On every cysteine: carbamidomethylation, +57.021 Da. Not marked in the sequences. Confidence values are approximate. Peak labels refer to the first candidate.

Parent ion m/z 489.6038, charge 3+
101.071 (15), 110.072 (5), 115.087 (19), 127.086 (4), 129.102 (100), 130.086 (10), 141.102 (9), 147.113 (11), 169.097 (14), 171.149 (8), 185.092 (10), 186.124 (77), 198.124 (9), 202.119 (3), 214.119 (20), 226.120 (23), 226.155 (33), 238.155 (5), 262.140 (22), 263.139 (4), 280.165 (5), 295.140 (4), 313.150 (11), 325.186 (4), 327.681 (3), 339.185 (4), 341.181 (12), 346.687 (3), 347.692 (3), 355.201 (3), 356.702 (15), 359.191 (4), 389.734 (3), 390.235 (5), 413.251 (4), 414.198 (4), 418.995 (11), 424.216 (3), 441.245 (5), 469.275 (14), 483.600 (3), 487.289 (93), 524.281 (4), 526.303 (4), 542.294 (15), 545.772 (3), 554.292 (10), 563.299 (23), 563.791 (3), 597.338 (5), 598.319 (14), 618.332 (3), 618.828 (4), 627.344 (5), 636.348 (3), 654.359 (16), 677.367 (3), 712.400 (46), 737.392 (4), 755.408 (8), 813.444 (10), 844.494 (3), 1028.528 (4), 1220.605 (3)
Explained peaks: 147.113 [y1 +K], 262.140 [y2 +D], 390.235 [y3 +K], 487.289 [y4 +P], 712.400 [y6 +PQ], 356.702 [y6++], 813.444 [y7 +T], 1028.528 [y9 +SQ], 563.299 [y10++ +P], 627.344 [y11++ +K], 214.119 [b2 +NV], 526.303 [b5 +KPS], 654.359 [b6 +Q], 327.681 [b6++], 755.408 [b7 +T], 129.102 [y1-H2O], 130.086 [y1-NH3], 469.275 [y4-H2O], 597.338 [y5-H2O], 598.319 [y5-NH3], 347.692 [y6-H2O++], 554.292 [y10-H2O++], 618.332 [y11-H2O++], 618.828 [y11-NH3++], 325.186 [b3-NH3], 636.348 [b6-H2O], 737.392 [b7-H2O], 186.124 [a2], 483.600 [precursor-H2O+++], 185.092 [int. PS], 198.124 [int. PQ-CO], 226.120 [int. PQ], 226.155 [int. KP], 295.140 [int. PSQ-H2O], 313.150 [int. PSQ], 341.181 [int. PKD], 414.198 [int. PSQT], 441.245 [int. KPSQ], 101.071 [Imm-Q]
Leading candidate: NVKPSQTPQPKDK
Estimated probability: 99%
Modified residues: none | Theoretical neutral mass: 1465.7889 Da | Order not shown by the fragments: N1-V2, P8-Q9

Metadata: Taxon: Homo sapiens. Method used for fragmentation: HCD.